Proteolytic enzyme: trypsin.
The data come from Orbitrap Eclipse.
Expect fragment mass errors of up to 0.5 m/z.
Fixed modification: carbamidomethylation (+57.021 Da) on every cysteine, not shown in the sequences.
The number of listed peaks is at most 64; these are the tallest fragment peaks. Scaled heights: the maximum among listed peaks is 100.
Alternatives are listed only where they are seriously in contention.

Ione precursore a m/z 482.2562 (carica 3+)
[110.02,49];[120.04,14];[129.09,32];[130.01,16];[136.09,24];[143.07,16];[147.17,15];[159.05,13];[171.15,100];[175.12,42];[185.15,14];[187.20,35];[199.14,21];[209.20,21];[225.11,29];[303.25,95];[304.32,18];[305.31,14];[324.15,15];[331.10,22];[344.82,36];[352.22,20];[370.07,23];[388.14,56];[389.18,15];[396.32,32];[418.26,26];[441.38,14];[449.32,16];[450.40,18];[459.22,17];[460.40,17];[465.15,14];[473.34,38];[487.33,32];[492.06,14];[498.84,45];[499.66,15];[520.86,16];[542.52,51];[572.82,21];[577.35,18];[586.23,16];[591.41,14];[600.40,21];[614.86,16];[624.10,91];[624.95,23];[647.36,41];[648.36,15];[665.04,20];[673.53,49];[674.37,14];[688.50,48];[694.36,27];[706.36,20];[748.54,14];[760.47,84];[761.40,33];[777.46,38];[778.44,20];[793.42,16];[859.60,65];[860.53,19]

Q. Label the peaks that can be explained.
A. {"immonium H": 110.02, "immonium Y": 136.09, "a2": 171.15, "y1": 175.12, "b2": 199.14, "y2": 303.25, "y5++": 324.15, "y3": 418.26, "b4": 449.32, "y8++": 498.84, "y9++": 542.52, "y10++": 624.10, "y5": 647.36, "y5 isotope": 648.36, "y11++": 673.53, "y6": 760.47, "y6 isotope": 761.40, "y7": 859.60, "y7 isotope": 860.53}

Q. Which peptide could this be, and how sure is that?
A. VVYSHVINDDKR
Confidence: 99%

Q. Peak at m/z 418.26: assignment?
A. Ion y3 is the peak at m/z 418.26: the last 3 residues (DKR), charge 1+.